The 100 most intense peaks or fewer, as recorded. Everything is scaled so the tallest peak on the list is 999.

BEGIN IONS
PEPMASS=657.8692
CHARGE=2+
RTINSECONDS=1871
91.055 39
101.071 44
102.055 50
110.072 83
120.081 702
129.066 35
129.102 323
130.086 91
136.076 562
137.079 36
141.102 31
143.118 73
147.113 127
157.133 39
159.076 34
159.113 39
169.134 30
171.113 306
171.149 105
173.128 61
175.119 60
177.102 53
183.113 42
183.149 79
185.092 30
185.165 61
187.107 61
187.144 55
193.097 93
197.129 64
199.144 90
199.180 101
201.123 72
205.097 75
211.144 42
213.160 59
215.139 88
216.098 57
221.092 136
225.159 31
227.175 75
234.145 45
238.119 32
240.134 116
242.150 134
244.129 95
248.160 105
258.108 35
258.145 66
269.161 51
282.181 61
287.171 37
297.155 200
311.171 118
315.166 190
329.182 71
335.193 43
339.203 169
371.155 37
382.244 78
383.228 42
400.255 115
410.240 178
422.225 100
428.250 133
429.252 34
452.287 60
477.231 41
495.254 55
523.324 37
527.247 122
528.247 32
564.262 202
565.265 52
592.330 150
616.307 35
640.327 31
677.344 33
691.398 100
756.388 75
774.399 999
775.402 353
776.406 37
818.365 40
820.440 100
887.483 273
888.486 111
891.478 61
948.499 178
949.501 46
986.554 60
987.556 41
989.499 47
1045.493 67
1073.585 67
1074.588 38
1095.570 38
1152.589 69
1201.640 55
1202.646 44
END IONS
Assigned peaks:
m/z 147.11: y1
m/z 248.16: y2
m/z 477.23: y5
m/z 564.26: y6
m/z 677.34: y7
m/z 774.40: y8
m/z 887.48: y9
m/z 986.55: y10
m/z 1073.59: y11
m/z 1201.64: y13
m/z 171.11: b2
m/z 242.15: b3
m/z 329.18: b4
m/z 428.25: b5
m/z 129.10: y1-18
m/z 130.09: y1-17
m/z 756.39: y8-18
m/z 311.17: b4-18
m/z 410.24: b5-18
m/z 523.32: b6-18
m/z 143.12: a2
m/z 400.26: a5
m/z 216.10: int(GAS)
m/z 240.13: int(ASV-18)
m/z 258.15: int(ASV)
m/z 315.17: int(GASV)
m/z 527.25: int(PISGGN[Deamidated])
m/z 429.25: b5 iso1
m/z 528.25: int(PISGGN[Deamidated]) iso1
m/z 565.27: y6 iso1
m/z 775.40: y8 iso1
m/z 776.41: y8 iso2
m/z 888.49: y9 iso1
m/z 987.56: y10 iso1
m/z 1074.59: y11 iso1
m/z 1202.65: y13 iso1
Assignment: IGASVIPISGGN[Deamidated]TK
Match probability: 0.90
Modified residues: deamidation on N12
Chemical formula: C57H99N15O20
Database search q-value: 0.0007
Organism: Acetivibrio thermocellus
Neutral mass: 1313.724 Da

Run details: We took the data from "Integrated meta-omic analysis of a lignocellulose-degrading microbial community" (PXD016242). Sample details: organism: SEM1b microbial consortium (Ruminiclostridium thermocellum, Coprothermobacter proteolyticus, Methanothermobacter thermautotrophicus and others); material: cells from culture; medium: spruce cellulose medium; time: 23 h. The digesting enzyme was trypsin. Acquisition details: instrument Q Exactive, fragmentation HCD.